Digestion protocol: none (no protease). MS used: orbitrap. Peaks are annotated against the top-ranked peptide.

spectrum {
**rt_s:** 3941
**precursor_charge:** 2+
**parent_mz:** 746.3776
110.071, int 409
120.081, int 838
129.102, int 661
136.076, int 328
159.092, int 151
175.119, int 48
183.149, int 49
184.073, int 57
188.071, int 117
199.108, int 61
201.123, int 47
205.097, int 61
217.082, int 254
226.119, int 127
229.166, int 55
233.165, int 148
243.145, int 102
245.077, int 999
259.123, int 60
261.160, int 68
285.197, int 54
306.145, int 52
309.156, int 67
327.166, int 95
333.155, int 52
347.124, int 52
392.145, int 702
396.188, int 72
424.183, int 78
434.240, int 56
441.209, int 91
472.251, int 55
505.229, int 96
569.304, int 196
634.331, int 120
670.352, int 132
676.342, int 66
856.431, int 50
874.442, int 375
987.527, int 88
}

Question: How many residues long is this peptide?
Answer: Residue count: 13.

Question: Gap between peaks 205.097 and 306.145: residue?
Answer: Gap 101.048: threonine (T), residue mass 101.048.

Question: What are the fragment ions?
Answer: b2 245.077; immonium F 120.081; b3 392.145; y8 874.442; a2 217.082; internal-PTGANK 569.304; immonium W 159.092; internal-FI-CO 233.165; internal-NK 243.145; b4 505.229; internal-PTGA 327.166; internal-PTGAN 441.209; y9 987.527; internal-FI 261.160; y6 676.342; internal-PT 199.108; y1 205.097; y3 434.240; y2 306.145; y8-H2O 856.431

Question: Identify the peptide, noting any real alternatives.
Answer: DEFILPTGANKTW
Chance of being right: 99%

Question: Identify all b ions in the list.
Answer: b2, b3 and b4.

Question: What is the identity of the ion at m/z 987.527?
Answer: mz=987.527; ion=y9; description=the last 9 residues (LPTGANKTW), charge 1+